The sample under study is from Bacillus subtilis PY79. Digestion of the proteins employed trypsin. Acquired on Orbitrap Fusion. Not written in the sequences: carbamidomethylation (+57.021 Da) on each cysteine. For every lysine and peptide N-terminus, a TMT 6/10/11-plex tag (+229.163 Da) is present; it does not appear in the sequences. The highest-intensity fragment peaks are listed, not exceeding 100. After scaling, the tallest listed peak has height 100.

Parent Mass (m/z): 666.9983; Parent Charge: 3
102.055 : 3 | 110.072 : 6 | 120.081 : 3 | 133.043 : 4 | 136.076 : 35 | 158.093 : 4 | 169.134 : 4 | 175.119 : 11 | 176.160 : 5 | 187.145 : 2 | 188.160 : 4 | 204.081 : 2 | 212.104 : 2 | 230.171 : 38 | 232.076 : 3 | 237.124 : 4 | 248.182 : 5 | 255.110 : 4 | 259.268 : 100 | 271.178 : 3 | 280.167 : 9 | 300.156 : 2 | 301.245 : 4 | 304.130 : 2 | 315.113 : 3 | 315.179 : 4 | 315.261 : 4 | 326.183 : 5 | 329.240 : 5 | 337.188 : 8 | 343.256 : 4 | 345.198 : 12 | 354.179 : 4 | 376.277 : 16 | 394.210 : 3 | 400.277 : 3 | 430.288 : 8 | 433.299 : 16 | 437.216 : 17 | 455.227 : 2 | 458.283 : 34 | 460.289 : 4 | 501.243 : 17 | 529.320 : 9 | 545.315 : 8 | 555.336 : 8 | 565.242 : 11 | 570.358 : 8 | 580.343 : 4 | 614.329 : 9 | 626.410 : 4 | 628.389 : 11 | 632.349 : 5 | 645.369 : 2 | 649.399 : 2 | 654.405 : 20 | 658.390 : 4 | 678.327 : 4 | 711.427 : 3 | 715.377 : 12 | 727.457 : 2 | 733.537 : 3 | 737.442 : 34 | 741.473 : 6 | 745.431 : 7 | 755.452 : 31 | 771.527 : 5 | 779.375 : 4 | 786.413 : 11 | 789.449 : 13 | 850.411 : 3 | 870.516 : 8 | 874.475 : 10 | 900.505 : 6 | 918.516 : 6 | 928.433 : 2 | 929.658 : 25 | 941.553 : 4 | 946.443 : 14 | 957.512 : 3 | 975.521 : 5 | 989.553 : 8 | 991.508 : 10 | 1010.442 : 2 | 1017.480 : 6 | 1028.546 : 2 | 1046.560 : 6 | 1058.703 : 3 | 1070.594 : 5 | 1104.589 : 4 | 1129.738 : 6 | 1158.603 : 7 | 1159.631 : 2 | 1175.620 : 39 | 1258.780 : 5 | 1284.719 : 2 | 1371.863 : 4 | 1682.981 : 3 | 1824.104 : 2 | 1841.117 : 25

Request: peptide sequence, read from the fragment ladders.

Precursor m/z = 666.9983, charge = 3+, neutral mass = 1997.973 Da.

The y ions, taken from the C-terminus, build up from water plus a proton (19.018):
y1 175.119: +156.101 = R
y? 565.242: +390.123 = a gap (residues unknown)
y? 678.327: +113.085 = L/I
y? 779.375: +101.048 = T
y? 850.411: +71.036 = A
y? 1010.442: +160.031 = C(+57.02)
What is left from the last y ion to MH+: 988.54 = a gap (residues unknown)

Starting from a proton (1.007), the b series reads from the N-terminus:
b1 345.198: +344.191 = D with the terminal +229.16
b2 458.283: +113.085 = L/I
b3 555.336: +97.053 = P
b4 654.405: +99.069 = V
b5 755.452: +101.047 = T
b6 918.516: +163.064 = Y
b7 989.553: +71.037 = A

Putting the steps together: DLPVTYACATL(390.123 Da)R. This is not a full sequence. I and L are not distinguished.

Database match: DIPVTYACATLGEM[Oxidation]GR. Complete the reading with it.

Gap 390.123 -> GEM[Oxidation]G (390.121)
Peptide mass: 1997.975 Da (calculated).

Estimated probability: 99%
Matched peaks: 102.055 immonium E; 133.043 immonium C(cam); 136.076 immonium Y; 158.093 y1-NH3; 175.119 y1; 230.171 whole tag; 300.156 LGE internal; 315.179 y3-CH4SO; 345.198 b1; 430.288 a2; 458.283 b2; 501.243 y5-CH4SO; 555.336 b3; 565.242 y5; 614.329 y6-CH4SO; 626.410 a4; 654.405 b4; 678.327 y6; 715.377 y7-CH4SO; 727.457 a5; 737.442 b5-H2O; 755.452 b5; 779.375 y7; 786.413 y8-CH4SO; 850.411 y8; 900.505 b6-H2O; 918.516 b6; 946.443 y9-CH4SO; 989.553 b7; 1010.442 y9; 1017.480 y10-CH4SO
Apparently also in the isolation window: LSDSLETALR (2+, m/z 667.38): 460.289 y4; 545.315 b3; 632.349 b4; 745.431 b5; 789.449 y7; 874.475 b6; 975.521 b7; 991.508 y9; 1046.560 b8